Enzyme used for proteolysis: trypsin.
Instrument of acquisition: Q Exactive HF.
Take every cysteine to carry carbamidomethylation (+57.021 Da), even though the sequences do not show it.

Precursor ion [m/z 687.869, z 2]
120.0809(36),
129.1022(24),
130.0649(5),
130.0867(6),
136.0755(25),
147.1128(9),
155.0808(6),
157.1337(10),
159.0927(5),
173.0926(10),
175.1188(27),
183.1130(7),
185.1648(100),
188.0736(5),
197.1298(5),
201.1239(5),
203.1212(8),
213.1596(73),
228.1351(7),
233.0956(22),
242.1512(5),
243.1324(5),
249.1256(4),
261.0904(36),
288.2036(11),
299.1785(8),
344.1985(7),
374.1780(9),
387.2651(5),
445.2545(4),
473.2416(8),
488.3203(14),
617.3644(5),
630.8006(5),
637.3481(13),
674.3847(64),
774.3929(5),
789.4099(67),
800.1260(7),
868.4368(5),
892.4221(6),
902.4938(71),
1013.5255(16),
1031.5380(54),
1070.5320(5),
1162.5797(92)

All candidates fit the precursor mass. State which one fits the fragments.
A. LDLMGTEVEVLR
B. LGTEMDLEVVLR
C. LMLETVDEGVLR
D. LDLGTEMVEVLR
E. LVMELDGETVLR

The peptide is LVMELDGETVLR (E).

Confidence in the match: 0.99
Matched peaks: 175.12 y(1) | 288.20 y(2) | 387.27 y(3) | 488.32 y(4) | 617.36 y(5) | 674.38 y(6) | 789.41 y(7) | 902.49 y(8) | 1031.54 y(9) | 1162.58 y(10) | 213.16 b(2) | 344.20 b(3) | 473.24 b(4) | 1013.53 y(9)-H2O | 185.16 a(2) | 183.11 internal-TV-H2O | 201.12 internal-TV | 233.10 internal-ME-CO | 243.13 internal-EL | 261.09 internal-ME